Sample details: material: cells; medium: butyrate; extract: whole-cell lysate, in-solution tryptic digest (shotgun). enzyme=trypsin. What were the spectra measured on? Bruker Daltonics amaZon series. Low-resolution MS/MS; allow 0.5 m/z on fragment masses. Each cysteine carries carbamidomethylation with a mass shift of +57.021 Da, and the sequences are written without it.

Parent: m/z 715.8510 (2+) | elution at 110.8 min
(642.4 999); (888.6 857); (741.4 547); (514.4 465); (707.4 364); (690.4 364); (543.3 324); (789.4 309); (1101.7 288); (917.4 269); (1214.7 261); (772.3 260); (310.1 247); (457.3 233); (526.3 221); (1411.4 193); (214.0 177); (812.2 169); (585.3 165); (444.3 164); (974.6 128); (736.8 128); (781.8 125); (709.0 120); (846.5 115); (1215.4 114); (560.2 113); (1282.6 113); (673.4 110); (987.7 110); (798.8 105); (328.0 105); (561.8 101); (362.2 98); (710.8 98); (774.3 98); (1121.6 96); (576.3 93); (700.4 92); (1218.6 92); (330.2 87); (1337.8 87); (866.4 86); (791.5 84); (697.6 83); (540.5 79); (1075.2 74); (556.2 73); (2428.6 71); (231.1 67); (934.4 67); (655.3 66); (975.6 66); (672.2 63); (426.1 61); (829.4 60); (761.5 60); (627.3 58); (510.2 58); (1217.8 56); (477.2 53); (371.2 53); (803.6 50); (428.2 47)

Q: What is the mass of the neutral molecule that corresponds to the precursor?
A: With 1.00728 as the proton mass, (m/z − 1.00728) × 2 = 1429.687 Da.

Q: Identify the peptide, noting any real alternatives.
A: VNDDVFVGAGFYK
P(correct): 0.99

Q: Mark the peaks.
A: 214.0 = b2 | 310.1 = y2 | 371.2 = y7(2+) | 426.1 = b4-H2O | 444.3 = b4 | 457.3 = y3 | 514.4 = y4 | 526.3 = b5-NH3 | 543.3 = b5 | 585.3 = y5 | 642.4 = y6 | 672.2 = b6-H2O | 673.4 = b6-NH3 | 690.4 = b6 | 741.4 = y7 | 761.5 = a7 | 772.3 = b7-NH3 | 789.4 = b7 | 829.4 = b8-NH3 | 846.5 = b8 | 888.6 = y8 | 917.4 = b9 | 974.6 = b10 | 975.6 = b10+i | 987.7 = y9 | 1121.6 = b11 | 1217.8 = y11

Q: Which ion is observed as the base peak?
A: m/z 642.4: y6, the last 6 residues (GAGFYK), charge 1+.

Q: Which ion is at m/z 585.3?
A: The ion observed at m/z 585.3 is y5. It represents the last 5 residues (AGFYK), charge 1+.

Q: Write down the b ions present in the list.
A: b2, b4, b5, b6, b7, b8, b9, b10 and b11.

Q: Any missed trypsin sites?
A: The peptide contains none.